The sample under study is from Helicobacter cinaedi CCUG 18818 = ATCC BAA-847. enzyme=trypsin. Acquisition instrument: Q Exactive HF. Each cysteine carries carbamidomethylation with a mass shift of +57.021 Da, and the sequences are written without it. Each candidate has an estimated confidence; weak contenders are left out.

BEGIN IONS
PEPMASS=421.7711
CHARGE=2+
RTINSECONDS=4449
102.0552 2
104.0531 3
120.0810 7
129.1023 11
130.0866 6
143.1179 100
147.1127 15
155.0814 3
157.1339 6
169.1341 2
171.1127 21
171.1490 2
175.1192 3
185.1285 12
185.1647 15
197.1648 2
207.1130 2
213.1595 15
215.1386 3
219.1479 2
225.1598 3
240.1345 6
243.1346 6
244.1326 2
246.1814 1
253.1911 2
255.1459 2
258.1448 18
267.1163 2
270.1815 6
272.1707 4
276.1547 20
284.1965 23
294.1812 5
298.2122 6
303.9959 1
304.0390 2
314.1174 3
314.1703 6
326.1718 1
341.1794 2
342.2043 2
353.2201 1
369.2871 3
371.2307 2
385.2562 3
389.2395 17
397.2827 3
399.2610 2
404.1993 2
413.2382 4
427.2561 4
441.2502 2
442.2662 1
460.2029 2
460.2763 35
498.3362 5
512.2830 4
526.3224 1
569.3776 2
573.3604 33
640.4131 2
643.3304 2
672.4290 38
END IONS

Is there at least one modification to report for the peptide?
Modifications to report: none.

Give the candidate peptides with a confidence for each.
GIVLALEK
Conf.: almost certain

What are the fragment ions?
102.0552 (imm(E)), 129.1023 (y1-H2O), 130.0866 (y1-NH3), 143.1179 (a2), 147.1127 (y1), 157.1339 (internal LA-CO), 171.1127 (b2), 185.1285 (internal LA), 185.1647 (internal IV-CO), 213.1595 (internal IV), 215.1386 (internal LE-CO), 243.1346 (internal LE), 258.1448 (y2-H2O), 270.1815 (b3), 276.1547 (y2), 284.1965 (internal VLA), 298.2122 (internal LAL), 314.1703 (internal ALE), 371.2307 (y3-H2O), 389.2395 (y3), 397.2827 (internal IVLA), 427.2561 (internal LALE), 442.2662 (y4-H2O), 460.2763 (y4), 573.3604 (y5), 672.4290 (y6)